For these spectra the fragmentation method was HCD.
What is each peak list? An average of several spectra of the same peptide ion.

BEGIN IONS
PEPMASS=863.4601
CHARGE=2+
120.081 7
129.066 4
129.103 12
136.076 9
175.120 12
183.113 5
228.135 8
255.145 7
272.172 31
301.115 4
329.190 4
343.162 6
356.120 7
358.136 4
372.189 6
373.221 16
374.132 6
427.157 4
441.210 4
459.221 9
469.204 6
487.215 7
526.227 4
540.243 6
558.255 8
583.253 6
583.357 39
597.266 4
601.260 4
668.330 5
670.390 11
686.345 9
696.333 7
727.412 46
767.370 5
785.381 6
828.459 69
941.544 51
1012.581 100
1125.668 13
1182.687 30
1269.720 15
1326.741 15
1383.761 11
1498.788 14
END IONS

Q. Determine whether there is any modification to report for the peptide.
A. Yes; deamidation on N4.

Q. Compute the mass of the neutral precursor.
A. From (m/z − 1.00728) × 2 we get 1724.906 Da.

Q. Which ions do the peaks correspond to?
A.
  175.120 y1 +R
  272.172 y2 +P
  373.221 y3 +T
  583.357 y5 +PI
  670.390 y6 +S
  727.412 y7 +G
  828.459 y8 +T
  941.544 y9 +L
  1012.581 y10 +A
  1125.668 y11 +I
  1182.687 y12 +G
  1269.720 y13 +S
  1326.741 y14 +G
  1383.761 y15 +G
  1498.788 y16 +N(deam)
  129.066 b2 +AG
  228.135 b3 +V
  343.162 b4 +N(deam)
  601.260 b8
  785.381 b10 +IA
  255.145 y2-NH3
  526.227 b7-H2O
  583.253 b8-H2O
  696.333 b9-H2O
  767.370 b10-H2O

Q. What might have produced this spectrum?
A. AGVN(deam)GGSGIALTGSPITPR, probability 0.99